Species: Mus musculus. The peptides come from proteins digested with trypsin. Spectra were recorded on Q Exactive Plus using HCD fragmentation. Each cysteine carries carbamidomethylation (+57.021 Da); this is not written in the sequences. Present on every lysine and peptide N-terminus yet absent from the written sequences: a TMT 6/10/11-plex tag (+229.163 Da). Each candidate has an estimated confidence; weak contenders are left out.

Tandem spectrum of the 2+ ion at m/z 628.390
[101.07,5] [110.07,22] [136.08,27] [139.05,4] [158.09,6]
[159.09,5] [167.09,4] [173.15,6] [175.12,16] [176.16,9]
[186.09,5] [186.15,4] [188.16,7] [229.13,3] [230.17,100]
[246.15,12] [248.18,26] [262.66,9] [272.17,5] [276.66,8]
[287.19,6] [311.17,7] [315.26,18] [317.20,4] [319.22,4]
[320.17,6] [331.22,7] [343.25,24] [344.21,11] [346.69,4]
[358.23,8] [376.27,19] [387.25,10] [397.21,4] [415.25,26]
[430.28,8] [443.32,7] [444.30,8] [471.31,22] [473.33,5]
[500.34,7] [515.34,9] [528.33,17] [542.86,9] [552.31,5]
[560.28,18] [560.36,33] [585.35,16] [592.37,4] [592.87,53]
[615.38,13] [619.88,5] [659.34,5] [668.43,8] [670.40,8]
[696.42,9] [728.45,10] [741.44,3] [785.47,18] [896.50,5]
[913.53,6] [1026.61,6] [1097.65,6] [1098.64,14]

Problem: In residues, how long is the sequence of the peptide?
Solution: Peptide length = 8 residues.

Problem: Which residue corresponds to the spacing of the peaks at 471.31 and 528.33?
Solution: The peaks are 57.02 apart, matching glycine (G) with residue mass 57.02.

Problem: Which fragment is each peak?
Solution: 376.27 [y1 +K], 560.36 [y3 +PS], 728.45 [y5 +PA], 785.47 [y6 +G], 913.53 [y7 +Q], 343.25 [b1 +L], 471.31 [b2 +Q], 528.33 [b3 +G], 696.42 [b5 +PA], 896.50 [y7-17], 315.26 [a1], 443.32 [a2], 500.34 [a3], 668.43 [a5], 619.88 [prec-17^2], 101.07 [imm. Q], 230.17 [whole tag]

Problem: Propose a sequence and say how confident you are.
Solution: {"LQGPAPSK": "99%"}

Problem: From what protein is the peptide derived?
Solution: mRNA-decapping enzyme 1B (Dcp1b, Q3U564), residues 208 to 215.